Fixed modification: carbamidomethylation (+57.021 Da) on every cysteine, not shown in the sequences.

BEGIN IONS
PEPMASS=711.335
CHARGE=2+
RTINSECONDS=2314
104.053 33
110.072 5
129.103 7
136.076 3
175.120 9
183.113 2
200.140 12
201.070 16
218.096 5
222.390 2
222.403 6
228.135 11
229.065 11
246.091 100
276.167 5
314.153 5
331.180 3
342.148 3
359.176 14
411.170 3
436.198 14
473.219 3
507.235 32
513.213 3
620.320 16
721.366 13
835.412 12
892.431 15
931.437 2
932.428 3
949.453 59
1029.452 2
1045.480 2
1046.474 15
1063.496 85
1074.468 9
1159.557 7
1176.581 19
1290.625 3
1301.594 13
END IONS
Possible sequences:
1) MNINGGNTLACTR (secure, 99%)
PTMs: only the fixed ones
Chemical formula: C55H96N20O20S2
Monoisotopic mass: 1420.6551 Da
Protein's organism: Homo sapiens
Neutral mass: 1420.655 Da
Order not fixed by the main ion series: none
Marked peaks:
y1: 175.120
y2: 276.167
y3: 436.198
y4: 507.235
y5: 620.320
y6: 721.366
y7: 835.412
y8: 892.431
y9: 949.453
y10: 1063.496
y11: 1176.581
y12: 1290.625
b2: 246.091
b3: 359.176
b4: 473.219
y9-H2O: 931.437
y9-NH3: 932.428
y10-H2O: 1045.480
y10-NH3: 1046.474
y11-NH3: 1159.557
b2-NH3: 229.065
b3-NH3: 342.148
b5-NH3: 513.213
a2: 218.096
a3: 331.180
NI-CO internal: 200.140
NI internal: 228.135
immonium M: 104.053

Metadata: Species: Homo sapiens. Which fragmentation method? HCD.